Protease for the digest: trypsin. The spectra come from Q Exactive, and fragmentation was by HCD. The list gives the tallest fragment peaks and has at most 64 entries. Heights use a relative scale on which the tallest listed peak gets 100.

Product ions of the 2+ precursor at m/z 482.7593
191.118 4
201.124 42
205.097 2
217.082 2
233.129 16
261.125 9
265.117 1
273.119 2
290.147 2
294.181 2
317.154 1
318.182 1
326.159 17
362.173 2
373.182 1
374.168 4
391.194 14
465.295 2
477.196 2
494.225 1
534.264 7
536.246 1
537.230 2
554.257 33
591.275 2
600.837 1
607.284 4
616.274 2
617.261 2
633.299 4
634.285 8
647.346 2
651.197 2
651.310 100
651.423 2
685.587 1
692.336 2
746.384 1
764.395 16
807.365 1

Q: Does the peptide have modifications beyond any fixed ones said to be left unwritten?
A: No.

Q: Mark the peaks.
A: 290.15: y2; 391.19: y3; 554.26: y4; 651.31: y5; 326.16: y5 2+; 764.40: y6; 201.12: b2; 273.12: y2-NH3; 373.18: y3-H2O; 374.17: y3-NH3; 536.25: y4-H2O; 537.23: y4-NH3; 633.30: y5-H2O; 634.29: y5-NH3; 317.15: y5-H2O 2+; 746.38: y6-H2O; 217.08: int TD; 233.13: int PY-CO; 261.13: int PY; 265.12: int YT; 362.17: int PYT; 477.20: int PYTD

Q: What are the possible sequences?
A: SLLPYTDR [high]

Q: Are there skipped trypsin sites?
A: None present.

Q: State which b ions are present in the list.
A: b2.